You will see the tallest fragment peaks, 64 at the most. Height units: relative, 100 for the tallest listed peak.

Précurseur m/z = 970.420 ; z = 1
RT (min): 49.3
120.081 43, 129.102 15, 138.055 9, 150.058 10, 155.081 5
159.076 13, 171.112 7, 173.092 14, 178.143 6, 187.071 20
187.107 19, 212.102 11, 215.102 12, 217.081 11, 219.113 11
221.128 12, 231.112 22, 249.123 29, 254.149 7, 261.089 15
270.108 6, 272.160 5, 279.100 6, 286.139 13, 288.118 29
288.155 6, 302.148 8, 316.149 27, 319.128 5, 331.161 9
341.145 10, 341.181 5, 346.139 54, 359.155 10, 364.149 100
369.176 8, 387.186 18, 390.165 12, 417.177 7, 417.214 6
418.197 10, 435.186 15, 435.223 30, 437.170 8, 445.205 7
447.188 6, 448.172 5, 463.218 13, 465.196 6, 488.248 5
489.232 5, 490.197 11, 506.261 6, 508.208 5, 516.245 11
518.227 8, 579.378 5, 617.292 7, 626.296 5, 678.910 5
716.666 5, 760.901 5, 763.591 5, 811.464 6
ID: FTDVATGEM [99%]
Share of listed intensity explained: 51%
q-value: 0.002
Protein's organism: Homo sapiens
Precursor neutral mass: 969.413 Da
Order taken from the database: F1-T2, T6-G7
Peak annotations: {"364.149": "b3", "120.081": "imm(F)", "435.223": "a4", "288.118": "int. TGE", "249.123": "b2", "316.149": "int. TDV", "387.186": "int. TDVA", "261.089": "y2-H2O", "463.218": "b4", "286.139": "int. DVA", "221.128": "a2", "516.245": "b5-H2O", "490.197": "y5-H2O", "359.155": "int. ATGE", "150.058": "y1", "437.170": "y4", "254.149": "int. VAT-H2O", "445.205": "b4-H2O", "617.292": "b6-H2O", "279.100": "y2", "270.108": "int. TGE-H2O", "508.208": "y5", "272.160": "int. VAT"}

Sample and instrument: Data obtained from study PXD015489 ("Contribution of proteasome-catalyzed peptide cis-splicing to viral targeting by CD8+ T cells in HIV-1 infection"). The material is from Homo sapiens. Was there a digestion step? No, the peptides were measured without protease treatment. MS instrument: Orbitrap Fusion Lumos.